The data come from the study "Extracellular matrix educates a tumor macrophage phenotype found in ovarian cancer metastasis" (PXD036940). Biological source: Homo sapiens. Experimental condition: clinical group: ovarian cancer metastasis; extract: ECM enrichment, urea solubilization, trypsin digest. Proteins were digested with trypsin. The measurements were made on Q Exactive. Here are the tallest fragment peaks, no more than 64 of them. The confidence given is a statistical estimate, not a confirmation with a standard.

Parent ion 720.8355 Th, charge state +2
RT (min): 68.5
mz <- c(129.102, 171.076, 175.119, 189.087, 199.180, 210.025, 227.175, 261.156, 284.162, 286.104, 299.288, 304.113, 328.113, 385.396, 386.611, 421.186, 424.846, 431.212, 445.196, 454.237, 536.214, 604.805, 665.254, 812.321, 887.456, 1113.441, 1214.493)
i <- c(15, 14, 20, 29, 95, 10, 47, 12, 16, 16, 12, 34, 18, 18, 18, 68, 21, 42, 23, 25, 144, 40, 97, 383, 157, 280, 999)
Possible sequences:
1. ILTSDVFQ[Deamidated]DC[Carbamidomethyl]NK	almost certain, 99%
PTMs: deamidation on Q8 and carbamidomethylation on C10
Molecular formula: C61H97N15O23S
Share of listed intensity explained: 90%
Cleavages seen: 7 of 11
Protein's organism: Homo sapiens
Neutral mass: 1439.656 Da
Ion assignments:
129.102 y1-H2O
171.076 internal TS-H2O
189.087 internal TS
199.180 a2
227.175 b2
261.156 y2
286.104 internal TSD-H2O
304.113 internal TSD
421.186 y3
536.214 y4
665.254 y5
812.321 y6
887.456 b8-H2O
1113.441 y9
1214.493 y10